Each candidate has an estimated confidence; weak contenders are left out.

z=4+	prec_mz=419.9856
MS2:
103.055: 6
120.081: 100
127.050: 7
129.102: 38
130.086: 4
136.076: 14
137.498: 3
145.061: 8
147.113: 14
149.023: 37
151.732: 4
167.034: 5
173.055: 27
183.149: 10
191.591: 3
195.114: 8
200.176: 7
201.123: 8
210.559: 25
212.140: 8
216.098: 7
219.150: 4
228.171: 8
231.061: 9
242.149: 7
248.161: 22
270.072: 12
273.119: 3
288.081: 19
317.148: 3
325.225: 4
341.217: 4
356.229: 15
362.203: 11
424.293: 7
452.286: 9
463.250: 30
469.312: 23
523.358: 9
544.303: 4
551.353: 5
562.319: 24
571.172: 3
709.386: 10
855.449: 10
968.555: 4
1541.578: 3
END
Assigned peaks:
  147.11 y(1) +K
  248.16 y(2) +T
  362.20 y(3) +N
  463.25 y(4) +T
  562.32 y(5) +V
  709.39 y(6) +F
  228.17 b(2) +KV
  356.23 b(3) +Q
  469.31 b(4) +L
  855.45 b(8)
  129.10 y(1)-H2O
  130.09 y(1)-NH3
  544.30 y(5)-H2O
  452.29 b(4)-NH3
  551.35 b(5)-NH3
  200.18 a(2)
  145.06 internal GD-CO
  173.06 internal GD
  201.12 internal VT
  216.10 internal TN
  231.06 internal DD
  242.15 internal QL
  288.08 internal GDD
  317.15 internal TNT
  341.22 internal VQL
  120.08 imm. F
ID: KVQLVGDDLFVTNTK
Estimated confidence: 99%
Modified residues: none; Elemental formula: C75H125N19O24; Calculated monoisotopic mass: 1675.9145 Da; Error: -0.7 ppm; Source protein: Enolase (eno, P37869); Protein positions: 308-322; Neutral mass: 1675.913 Da

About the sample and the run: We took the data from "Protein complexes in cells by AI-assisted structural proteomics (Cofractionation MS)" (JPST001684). The specimen is from Bacillus subtilis subsp. subtilis str. 168. Experimental condition: strain: 168. Digestion enzyme: trypsin. Mass spectrometer used: Q Exactive.